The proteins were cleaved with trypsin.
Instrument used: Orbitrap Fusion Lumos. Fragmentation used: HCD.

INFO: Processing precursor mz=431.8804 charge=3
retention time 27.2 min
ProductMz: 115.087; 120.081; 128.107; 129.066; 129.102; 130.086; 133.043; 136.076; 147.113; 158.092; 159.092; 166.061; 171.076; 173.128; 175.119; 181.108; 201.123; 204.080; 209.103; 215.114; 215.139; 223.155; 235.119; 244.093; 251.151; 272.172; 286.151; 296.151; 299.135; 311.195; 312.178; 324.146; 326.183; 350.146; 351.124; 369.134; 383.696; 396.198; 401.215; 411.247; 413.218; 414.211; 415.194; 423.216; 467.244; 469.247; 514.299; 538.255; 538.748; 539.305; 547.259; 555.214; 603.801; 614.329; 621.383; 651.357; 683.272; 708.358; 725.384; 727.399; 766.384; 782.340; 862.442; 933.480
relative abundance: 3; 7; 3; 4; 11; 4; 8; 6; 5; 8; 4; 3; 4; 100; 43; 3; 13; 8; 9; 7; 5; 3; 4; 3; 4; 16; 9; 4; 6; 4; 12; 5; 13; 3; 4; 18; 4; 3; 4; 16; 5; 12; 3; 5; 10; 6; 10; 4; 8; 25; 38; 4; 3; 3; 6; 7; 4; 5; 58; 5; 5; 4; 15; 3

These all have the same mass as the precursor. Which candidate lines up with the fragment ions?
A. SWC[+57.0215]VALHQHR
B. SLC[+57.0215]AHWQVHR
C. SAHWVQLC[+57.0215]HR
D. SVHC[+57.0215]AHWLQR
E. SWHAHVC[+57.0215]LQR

B fits best.

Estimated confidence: confident
Annotated peaks: 175.119 [y1], 312.178 [y2], 411.247 [y3], 539.305 [y4], 725.384 [y5], 862.442 [y6], 933.480 [y7], 467.244 [y7^2+], 547.259 [y8^2+], 603.801 [y9^2+], 201.123 [b2], 158.092 [y1-17], 708.358 [y5-17], 423.216 [y6-17^2+], 538.748 [y8-17^2+], 173.128 [a2], 181.108 [int AH-28], 209.103 [int AH], 296.151 [int HW-28], 324.146 [int HW], 369.134 [int C[+57.0215]AH], 414.211 [int WQV], 555.214 [int C[+57.0215]AHW], 133.043 [imm. C(cam)], 159.092 [imm. W]